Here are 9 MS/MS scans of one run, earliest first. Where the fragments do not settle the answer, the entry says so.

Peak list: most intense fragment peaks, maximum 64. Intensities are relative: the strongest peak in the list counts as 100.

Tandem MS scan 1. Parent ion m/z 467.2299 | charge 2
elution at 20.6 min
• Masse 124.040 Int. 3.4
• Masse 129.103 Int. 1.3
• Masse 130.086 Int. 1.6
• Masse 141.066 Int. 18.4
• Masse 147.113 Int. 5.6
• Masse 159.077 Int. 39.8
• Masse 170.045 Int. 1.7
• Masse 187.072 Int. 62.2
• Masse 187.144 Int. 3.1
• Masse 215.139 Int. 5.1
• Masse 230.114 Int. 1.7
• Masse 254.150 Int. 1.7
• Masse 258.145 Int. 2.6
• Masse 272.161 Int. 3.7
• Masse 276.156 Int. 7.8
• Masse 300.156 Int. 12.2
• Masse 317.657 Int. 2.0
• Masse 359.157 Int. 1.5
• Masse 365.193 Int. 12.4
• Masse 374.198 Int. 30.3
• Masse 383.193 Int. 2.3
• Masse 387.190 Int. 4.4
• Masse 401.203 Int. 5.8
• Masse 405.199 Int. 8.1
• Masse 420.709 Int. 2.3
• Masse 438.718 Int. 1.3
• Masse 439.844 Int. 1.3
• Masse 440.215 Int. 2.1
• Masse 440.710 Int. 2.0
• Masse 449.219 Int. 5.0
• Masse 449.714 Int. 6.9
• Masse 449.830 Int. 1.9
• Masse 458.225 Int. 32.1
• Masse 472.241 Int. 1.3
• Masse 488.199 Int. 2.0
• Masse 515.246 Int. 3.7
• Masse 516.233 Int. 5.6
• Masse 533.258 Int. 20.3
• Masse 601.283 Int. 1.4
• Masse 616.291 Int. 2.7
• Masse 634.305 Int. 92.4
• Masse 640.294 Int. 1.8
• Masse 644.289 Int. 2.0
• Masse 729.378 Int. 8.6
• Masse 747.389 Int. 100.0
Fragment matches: 129.103 (y1-H2O) | 130.086 (y1-NH3) | 147.113 (y1) | 159.077 (a2) | 187.072 (b2) | 187.144 (int. LT-CO) | 215.139 (int. LT) | 230.114 (int. TQ) | 258.145 (y2-H2O) | 272.161 (a3) | 276.156 (y2) | 300.156 (b3) | 317.657 (y5²⁺) | 359.157 (int. TQE) | 365.193 (y6-H2O²⁺) | 374.198 (y6²⁺) | 383.193 (b4-H2O) | 387.190 (y3-H2O) | 401.203 (b4) | 405.199 (y3) | 438.718 (y7²⁺) | 458.225 (p-H2O²⁺) | 472.241 (int. ELTQ) | 488.199 (int. TQEE) | 515.246 (y4-H2O) | 516.233 (y4-NH3) | 533.258 (y4) | 616.291 (y5-H2O) | 634.305 (y5) | 640.294 (b6-H2O) | 729.378 (y6-H2O) | 747.389 (y6)
Interpretation: GELTQEEK
Confidence: 99%
Precursor error: +0.2 ppm
Intensity explained: 91%
Species: Homo sapiens

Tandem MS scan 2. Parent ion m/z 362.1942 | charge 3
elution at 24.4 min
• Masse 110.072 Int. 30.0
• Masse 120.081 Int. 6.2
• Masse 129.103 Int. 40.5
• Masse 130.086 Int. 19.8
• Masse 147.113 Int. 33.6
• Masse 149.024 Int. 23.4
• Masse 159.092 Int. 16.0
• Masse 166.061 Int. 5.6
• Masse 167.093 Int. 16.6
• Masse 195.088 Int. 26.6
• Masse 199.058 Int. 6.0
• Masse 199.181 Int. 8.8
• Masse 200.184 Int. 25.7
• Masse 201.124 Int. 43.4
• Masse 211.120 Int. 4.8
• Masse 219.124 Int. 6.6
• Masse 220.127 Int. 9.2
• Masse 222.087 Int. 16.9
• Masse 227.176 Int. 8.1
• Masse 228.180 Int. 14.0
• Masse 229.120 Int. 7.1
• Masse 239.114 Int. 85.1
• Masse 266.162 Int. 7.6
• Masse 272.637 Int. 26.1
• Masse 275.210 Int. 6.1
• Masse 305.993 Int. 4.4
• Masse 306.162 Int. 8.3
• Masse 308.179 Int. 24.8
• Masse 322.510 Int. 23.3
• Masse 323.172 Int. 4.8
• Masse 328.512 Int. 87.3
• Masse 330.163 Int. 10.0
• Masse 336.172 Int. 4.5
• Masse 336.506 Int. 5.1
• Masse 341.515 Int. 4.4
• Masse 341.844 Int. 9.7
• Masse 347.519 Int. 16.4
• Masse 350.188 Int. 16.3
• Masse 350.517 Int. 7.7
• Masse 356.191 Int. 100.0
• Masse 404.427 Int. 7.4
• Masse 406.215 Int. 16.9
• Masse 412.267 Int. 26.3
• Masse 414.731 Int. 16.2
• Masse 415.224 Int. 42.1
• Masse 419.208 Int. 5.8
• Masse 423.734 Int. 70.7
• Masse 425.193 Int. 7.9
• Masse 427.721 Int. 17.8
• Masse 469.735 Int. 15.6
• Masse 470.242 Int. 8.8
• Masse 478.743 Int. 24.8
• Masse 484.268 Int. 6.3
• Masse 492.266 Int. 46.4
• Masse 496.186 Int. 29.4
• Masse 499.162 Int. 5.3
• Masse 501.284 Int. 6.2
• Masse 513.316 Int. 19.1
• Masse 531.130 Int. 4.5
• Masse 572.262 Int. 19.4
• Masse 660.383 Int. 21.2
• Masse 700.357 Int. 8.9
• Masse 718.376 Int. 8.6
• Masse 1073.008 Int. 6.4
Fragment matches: 110.072 (immonium H) | 120.081 (immonium F) | 129.103 (y1-H2O) | 130.086 (y1-NH3) | 147.113 (y1) | 159.092 (immonium W) | 211.120 (a2) | 239.114 (b2) | 266.162 (int. HK) | 275.210 (y2) | 328.512 (y7³⁺) | 356.191 (p-H2O³⁺) | 412.267 (y3) | 414.731 (y6-H2O²⁺) | 415.224 (y6-NH3²⁺) | 423.734 (y6²⁺) | 425.193 (b3) | 469.735 (b7²⁺) | 492.266 (y7²⁺) | 513.316 (y4) | 572.262 (b4) | 660.383 (y5)
Interpretation: THWFTHKK
Confidence: 99%
Precursor error: -0.6 ppm
Intensity explained: 57%
Species: Homo sapiens

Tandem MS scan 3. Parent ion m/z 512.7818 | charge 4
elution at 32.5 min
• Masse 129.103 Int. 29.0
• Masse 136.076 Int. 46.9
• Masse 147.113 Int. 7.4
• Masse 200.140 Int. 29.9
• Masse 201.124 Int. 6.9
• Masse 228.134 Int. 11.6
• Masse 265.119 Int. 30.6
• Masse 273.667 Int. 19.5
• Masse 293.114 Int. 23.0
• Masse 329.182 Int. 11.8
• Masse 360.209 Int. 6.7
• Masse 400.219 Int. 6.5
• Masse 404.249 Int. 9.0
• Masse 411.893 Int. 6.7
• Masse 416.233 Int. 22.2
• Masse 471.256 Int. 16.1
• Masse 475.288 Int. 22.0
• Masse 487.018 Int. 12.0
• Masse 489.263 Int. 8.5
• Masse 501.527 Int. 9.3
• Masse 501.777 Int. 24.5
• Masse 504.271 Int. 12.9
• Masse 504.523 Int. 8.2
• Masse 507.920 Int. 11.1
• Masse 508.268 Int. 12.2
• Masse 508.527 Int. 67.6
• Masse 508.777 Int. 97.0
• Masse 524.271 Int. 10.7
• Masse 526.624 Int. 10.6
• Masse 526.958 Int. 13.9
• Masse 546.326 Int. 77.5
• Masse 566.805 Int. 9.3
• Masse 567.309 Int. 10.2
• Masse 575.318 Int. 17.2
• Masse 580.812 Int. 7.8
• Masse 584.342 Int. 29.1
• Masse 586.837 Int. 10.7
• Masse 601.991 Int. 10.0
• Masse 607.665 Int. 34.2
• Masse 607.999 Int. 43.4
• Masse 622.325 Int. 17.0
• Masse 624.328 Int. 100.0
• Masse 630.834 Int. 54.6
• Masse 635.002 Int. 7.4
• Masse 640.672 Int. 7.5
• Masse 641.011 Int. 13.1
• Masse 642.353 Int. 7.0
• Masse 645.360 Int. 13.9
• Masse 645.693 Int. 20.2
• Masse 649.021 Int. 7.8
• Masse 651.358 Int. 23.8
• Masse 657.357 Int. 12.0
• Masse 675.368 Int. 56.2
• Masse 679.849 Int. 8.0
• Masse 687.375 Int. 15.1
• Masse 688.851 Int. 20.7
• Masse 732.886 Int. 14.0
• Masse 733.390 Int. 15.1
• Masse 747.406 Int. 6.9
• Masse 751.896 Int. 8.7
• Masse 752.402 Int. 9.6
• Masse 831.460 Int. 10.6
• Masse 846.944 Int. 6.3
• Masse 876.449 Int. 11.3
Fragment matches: 129.103 (y1-H2O) | 136.076 (immonium Y) | 147.113 (y1) | 200.140 (a2) | 228.134 (b2) | 265.119 (int. YE-CO) | 273.667 (y5²⁺) | 293.114 (int. YE) | 329.182 (y6-H2O²⁺) | 400.219 (int. EAAK) | 404.249 (y3) | 471.256 (b4) | 475.288 (y4) | 508.527 (p-NH3⁴⁺) | 508.777 (p-NH3⁴⁺ iso1) | 526.624 (y13³⁺) | 526.958 (y13³⁺ iso1) | 546.326 (y5) | 566.805 (b9²⁺) | 567.309 (b5-NH3) | 584.342 (b5) | 586.837 (y10²⁺) | 607.665 (y15³⁺) | 607.999 (y15³⁺ iso1) | 622.325 (b10-NH3²⁺) | 630.834 (b10²⁺) | 642.353 (y11-H2O²⁺) | 645.360 (y16³⁺) | 645.693 (y16³⁺ iso1) | 651.358 (y11²⁺) | 657.357 (y6-H2O) | 675.368 (y6) | 687.375 (b11²⁺) | 732.886 (y12²⁺) | 733.390 (y12²⁺ iso1) | 747.406 (b6) | 751.896 (b12²⁺) | 752.402 (b12²⁺ iso1) | 846.944 (y14²⁺) | 876.449 (b7)
Interpretation: NLKDIYEKQQLEAAKEK
Confidence: 99%
Precursor error: +1.5 ppm
Intensity explained: 73%
Species: Homo sapiens

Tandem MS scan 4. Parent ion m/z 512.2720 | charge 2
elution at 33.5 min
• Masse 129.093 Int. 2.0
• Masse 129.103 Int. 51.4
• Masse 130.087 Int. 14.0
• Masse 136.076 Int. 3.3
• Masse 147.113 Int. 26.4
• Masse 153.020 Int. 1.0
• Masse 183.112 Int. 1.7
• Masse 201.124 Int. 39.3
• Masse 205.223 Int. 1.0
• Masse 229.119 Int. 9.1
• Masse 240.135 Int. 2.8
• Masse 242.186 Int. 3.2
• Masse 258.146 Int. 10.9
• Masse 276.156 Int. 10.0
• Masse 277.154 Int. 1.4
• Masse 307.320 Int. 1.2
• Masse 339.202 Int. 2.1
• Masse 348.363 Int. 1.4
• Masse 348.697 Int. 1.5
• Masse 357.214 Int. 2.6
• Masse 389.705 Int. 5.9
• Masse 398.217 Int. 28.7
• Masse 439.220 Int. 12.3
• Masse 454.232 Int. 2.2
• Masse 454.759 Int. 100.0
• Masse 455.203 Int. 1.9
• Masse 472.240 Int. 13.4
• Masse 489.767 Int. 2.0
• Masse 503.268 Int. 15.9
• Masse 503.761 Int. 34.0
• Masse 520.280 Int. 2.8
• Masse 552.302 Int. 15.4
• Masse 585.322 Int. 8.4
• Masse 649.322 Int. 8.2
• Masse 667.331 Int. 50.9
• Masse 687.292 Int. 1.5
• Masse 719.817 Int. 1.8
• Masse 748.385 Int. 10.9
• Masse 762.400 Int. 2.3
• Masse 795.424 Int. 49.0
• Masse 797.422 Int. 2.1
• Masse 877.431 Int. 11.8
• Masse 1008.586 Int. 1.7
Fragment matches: 129.103 (y1-H2O) | 130.087 (y1-NH3) | 136.076 (immonium Y) | 147.113 (y1) | 201.124 (a2) | 229.119 (b2) | 242.186 (int. LK) | 258.146 (y2-H2O) | 276.156 (y2) | 277.154 (int. IY) | 339.202 (b3-H2O) | 357.214 (b3) | 389.705 (y6-NH3²⁺) | 398.217 (y6²⁺) | 439.220 (y3) | 454.232 (b4-H2O) | 454.759 (y7²⁺) | 472.240 (b4) | 503.268 (p-H2O²⁺) | 503.761 (p-NH3²⁺) | 520.280 (int. KDIY) | 552.302 (y4) | 585.322 (b5) | 649.322 (y5-H2O) | 667.331 (y5) | 748.385 (b6) | 795.424 (y6) | 877.431 (b7)
Interpretation: N[Deamidated]LKDIYEK
Confidence: 99%
Precursor error: +1.0 ppm
Intensity explained: 95%
Species: Homo sapiens

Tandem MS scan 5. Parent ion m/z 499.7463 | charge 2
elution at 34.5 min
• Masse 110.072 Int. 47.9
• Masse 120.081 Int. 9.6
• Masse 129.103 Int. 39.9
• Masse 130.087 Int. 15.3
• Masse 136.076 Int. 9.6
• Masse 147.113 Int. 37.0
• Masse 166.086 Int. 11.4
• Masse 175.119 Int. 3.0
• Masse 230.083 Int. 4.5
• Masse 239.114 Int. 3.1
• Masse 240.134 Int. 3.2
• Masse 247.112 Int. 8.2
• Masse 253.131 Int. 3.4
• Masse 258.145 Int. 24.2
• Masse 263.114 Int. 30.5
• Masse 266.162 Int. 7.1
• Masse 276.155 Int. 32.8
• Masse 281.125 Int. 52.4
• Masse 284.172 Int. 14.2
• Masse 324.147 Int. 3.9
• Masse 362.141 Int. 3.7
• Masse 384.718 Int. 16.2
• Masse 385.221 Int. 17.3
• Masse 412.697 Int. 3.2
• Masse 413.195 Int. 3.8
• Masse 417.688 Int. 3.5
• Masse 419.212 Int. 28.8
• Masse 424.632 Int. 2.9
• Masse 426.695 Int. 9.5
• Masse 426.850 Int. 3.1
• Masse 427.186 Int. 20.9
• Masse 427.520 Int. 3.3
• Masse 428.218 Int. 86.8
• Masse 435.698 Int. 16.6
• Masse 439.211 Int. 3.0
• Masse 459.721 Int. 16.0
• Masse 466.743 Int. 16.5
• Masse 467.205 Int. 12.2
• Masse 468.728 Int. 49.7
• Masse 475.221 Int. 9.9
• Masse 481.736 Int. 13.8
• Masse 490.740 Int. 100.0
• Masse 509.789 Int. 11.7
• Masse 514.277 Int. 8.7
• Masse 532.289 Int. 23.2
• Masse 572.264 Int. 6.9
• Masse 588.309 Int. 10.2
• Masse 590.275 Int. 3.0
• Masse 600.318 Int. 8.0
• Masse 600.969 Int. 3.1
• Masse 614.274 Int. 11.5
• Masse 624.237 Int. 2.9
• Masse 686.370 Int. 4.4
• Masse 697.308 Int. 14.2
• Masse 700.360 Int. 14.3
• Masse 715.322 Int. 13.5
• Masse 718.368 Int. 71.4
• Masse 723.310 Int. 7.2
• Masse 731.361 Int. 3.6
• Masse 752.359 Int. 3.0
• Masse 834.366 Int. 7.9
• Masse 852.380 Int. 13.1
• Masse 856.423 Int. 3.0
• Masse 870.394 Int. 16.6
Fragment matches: 110.072 (immonium H) | 120.081 (immonium F) | 129.103 (y1-H2O) | 130.087 (y1-NH3) | 147.113 (y1) | 239.114 (int. TH) | 253.131 (a2) | 263.114 (b2-H2O) | 266.162 (y2-H2O) | 281.125 (b2) | 284.172 (y2) | 324.147 (int. HW) | 385.221 (y3) | 417.688 (b6-H2O²⁺) | 419.212 (y6-H2O²⁺) | 426.695 (b6²⁺) | 428.218 (y6²⁺) | 439.211 (a3) | 467.205 (b3) | 490.740 (p-H2O²⁺) | 514.277 (y4-H2O) | 532.289 (y4) | 572.264 (int. HWFT) | 614.274 (b4) | 697.308 (b5-H2O) | 700.360 (y5-H2O) | 715.322 (b5) | 718.368 (y5) | 834.366 (b6-H2O) | 852.380 (b6)
Interpretation: [Acetyl]-THWFTHK
Confidence: 99%
Precursor error: +1.0 ppm
Intensity explained: 67%
Species: Homo sapiens

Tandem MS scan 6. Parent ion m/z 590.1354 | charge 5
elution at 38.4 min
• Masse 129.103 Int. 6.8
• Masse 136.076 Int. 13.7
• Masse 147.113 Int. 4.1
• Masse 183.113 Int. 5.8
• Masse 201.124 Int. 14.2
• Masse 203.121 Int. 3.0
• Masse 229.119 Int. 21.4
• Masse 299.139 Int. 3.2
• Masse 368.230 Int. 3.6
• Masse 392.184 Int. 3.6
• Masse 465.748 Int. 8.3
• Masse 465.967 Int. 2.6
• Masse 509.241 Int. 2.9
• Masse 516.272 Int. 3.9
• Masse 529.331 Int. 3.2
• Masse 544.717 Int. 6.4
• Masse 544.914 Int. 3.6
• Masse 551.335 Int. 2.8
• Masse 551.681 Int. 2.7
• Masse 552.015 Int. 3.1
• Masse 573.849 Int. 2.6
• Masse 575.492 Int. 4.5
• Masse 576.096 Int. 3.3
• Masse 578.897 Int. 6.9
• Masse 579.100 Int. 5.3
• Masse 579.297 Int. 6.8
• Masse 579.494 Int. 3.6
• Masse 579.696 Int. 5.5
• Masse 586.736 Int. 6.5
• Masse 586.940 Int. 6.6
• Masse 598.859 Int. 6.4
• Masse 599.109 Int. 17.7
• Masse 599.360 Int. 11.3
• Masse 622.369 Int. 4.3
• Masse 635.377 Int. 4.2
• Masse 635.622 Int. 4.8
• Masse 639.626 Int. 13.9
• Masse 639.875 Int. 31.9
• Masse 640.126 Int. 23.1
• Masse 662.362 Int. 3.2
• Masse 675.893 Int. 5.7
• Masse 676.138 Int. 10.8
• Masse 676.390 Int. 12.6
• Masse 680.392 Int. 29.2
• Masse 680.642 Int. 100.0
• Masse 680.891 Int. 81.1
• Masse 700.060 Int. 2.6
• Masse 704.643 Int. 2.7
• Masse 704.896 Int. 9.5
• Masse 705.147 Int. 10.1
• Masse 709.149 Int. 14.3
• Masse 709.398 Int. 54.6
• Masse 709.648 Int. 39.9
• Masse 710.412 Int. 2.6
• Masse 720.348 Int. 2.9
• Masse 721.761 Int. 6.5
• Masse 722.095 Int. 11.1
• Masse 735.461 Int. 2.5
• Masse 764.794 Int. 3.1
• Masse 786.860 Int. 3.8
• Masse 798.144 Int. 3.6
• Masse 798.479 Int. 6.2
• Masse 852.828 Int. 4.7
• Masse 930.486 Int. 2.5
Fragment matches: 129.103 (y1-H2O) | 136.076 (immonium Y) | 147.113 (y1) | 201.124 (a2) | 229.119 (b2) | 368.230 (y7²⁺) | 392.184 (b3) | 465.967 (y13³⁺) | 529.331 (y10²⁺) | 551.335 (y5) | 551.681 (y15³⁺) | 552.015 (y15³⁺ iso1) | 586.736 (p-NH3⁵⁺) | 586.940 (p-NH3⁵⁺ iso1) | 622.369 (y6) | 721.761 (y20³⁺) | 722.095 (y20³⁺ iso1) | 798.144 (y22³⁺) | 798.479 (y22³⁺ iso1)
Interpretation: LDYYTKPQGLDKEPKLPPKLAGPLHK
Confidence: 90%
Precursor error: +0.9 ppm
Intensity explained: 18%
Species: Homo sapiens

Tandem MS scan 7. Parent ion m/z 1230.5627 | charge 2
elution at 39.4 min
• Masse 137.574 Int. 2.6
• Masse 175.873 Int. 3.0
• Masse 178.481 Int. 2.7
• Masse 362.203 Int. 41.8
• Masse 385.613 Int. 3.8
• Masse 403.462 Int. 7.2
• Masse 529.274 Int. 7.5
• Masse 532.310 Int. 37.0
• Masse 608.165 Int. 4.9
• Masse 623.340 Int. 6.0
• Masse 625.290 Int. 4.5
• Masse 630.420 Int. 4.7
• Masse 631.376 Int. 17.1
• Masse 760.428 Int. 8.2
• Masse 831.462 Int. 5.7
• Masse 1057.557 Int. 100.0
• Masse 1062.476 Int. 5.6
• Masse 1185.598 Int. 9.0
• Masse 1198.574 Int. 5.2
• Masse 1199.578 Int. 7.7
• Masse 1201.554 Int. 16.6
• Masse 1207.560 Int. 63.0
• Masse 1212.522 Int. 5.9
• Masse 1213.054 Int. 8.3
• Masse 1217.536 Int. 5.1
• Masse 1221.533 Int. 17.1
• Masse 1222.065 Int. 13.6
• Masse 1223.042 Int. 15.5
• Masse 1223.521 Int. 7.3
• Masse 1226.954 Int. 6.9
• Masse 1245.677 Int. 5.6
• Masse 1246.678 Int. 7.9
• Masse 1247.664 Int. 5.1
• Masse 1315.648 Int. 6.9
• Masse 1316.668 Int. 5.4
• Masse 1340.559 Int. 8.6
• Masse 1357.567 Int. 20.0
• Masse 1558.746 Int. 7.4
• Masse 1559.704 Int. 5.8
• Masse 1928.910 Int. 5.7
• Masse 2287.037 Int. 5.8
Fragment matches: 362.203 (y3) | 529.274 (b5) | 532.310 (y5) | 625.290 (b6-H2O) | 631.376 (y6) | 760.428 (y7) | 831.462 (y8) | 1057.557 (y10) | 1222.065 (p-NH3²⁺) | 1315.648 (y12) | 1558.746 (y14)
Interpretation: LDVNSNC[Carbamidomethyl]VNEEQ[Deamidated]PEAEVGISQK
Confidence: 60%
Could also be: LDVNSNC[Carbamidomethyl]VN[Deamidated]EEQPEAEVGISQK, 30%
Species: Homo sapiens

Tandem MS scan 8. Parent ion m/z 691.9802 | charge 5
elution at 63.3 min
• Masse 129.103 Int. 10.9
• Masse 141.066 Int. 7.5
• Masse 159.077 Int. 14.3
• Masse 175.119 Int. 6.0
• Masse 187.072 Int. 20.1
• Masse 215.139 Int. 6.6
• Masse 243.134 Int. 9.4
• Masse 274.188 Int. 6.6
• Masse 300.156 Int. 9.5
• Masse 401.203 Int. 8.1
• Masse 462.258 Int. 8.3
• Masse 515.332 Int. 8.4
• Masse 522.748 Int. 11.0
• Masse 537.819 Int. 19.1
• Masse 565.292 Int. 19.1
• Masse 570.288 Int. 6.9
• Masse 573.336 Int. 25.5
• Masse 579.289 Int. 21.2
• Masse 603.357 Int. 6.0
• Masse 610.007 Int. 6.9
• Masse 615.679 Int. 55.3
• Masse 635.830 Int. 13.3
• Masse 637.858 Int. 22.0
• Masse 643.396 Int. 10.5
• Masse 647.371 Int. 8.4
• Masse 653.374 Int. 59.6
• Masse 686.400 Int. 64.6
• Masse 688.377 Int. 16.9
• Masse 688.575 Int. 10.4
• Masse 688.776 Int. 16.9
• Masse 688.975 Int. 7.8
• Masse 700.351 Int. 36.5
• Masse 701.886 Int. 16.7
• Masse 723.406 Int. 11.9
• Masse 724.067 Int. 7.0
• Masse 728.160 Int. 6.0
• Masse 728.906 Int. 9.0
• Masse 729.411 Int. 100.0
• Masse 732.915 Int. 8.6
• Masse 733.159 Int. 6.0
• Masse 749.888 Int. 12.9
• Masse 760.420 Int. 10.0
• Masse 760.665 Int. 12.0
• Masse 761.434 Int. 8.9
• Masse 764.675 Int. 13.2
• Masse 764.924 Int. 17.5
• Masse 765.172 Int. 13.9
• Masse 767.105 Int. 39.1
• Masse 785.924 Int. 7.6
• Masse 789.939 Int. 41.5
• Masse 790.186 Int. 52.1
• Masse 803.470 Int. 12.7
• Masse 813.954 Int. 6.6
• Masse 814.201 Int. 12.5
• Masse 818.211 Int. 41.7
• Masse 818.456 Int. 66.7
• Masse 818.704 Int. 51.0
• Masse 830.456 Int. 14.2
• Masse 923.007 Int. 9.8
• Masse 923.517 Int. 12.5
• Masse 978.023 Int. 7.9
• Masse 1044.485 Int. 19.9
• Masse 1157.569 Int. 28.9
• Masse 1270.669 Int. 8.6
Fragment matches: 159.077 (a2) | 175.119 (y1) | 187.072 (b2) | 215.139 (int. LT) | 243.134 (int. EL) | 274.188 (y2) | 300.156 (b3) | 401.203 (b4) | 522.748 (b9²⁺) | 537.819 (y10²⁺) | 570.288 (b10-H2O²⁺) | 573.336 (y11²⁺) | 579.289 (b10²⁺) | 603.357 (y5) | 615.679 (y18³⁺) | 635.830 (b11²⁺) | 637.858 (y12²⁺) | 653.374 (y19³⁺) | 686.400 (y20³⁺) | 688.377 (p-H2O⁵⁺) | 688.575 (p-NH3⁵⁺) | 688.776 (p-NH3⁵⁺ iso1) | 688.975 (p-NH3⁵⁺ iso2) | 700.351 (b12²⁺) | 701.886 (y13²⁺) | 729.411 (y21³⁺) | 749.888 (b13²⁺) | 767.105 (y22³⁺) | 803.470 (y7) | 830.456 (y16²⁺) | 923.007 (y18²⁺) | 923.517 (y18²⁺ iso1) | 978.023 (b18²⁺) | 1044.485 (b9) | 1157.569 (b10)
Interpretation: GELTQEEKELLEVIGKGTVQEAGTLLSSKNVR
Confidence: 99%
Precursor error: +3.7 ppm
Intensity explained: 60%
Species: Homo sapiens

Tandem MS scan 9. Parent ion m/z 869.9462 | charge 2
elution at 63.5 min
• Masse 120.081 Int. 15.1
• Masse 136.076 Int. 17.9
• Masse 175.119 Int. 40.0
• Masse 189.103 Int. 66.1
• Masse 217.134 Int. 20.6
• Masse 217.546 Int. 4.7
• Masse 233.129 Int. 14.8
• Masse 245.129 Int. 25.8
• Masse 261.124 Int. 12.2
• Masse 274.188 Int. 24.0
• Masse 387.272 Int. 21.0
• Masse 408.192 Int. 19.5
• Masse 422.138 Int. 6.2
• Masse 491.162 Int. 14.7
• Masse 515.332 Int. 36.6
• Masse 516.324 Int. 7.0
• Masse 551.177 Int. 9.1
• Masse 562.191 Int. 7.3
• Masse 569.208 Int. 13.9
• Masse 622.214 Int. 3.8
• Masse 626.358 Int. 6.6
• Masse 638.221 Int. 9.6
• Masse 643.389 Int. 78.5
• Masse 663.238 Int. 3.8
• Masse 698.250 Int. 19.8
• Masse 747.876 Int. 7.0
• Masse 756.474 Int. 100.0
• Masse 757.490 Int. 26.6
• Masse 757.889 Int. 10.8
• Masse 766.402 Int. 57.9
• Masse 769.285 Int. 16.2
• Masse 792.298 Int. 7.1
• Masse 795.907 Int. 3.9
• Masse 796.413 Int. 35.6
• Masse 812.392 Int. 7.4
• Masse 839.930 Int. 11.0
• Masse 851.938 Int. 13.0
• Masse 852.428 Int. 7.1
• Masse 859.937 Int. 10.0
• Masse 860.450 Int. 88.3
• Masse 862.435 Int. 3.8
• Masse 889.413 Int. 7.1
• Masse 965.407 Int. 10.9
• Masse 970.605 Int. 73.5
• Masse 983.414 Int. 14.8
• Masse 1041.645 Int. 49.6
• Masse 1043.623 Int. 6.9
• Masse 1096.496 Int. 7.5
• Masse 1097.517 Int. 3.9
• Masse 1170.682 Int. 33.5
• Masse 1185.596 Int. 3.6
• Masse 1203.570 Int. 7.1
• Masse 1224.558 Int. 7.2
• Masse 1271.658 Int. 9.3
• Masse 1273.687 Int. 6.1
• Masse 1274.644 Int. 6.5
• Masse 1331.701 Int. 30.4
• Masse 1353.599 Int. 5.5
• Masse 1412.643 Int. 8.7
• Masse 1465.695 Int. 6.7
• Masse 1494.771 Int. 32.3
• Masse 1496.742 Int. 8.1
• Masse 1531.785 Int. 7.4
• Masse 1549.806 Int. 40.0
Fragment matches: 120.081 (immonium F) | 136.076 (immonium Y) | 175.119 (y1) | 217.134 (a2) | 233.129 (int. PY-CO) | 245.129 (b2) | 261.124 (int. PY) | 274.188 (y2) | 387.272 (y3) | 408.192 (b3) | 515.332 (y4) | 626.358 (y5-NH3) | 643.389 (y5) | 756.474 (y6) | 860.450 (p-H2O²⁺) | 970.605 (y8) | 1041.645 (y9) | 1170.682 (y10)
Interpretation: FPYC[Carbamidomethyl]EATLLQQLVR at M+1
Confidence: 90%
Intensity explained: 52%
Species: Homo sapiens

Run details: The biological source of the sample is Homo sapiens. Protease used: trypsin. The fragmentation method was HCD.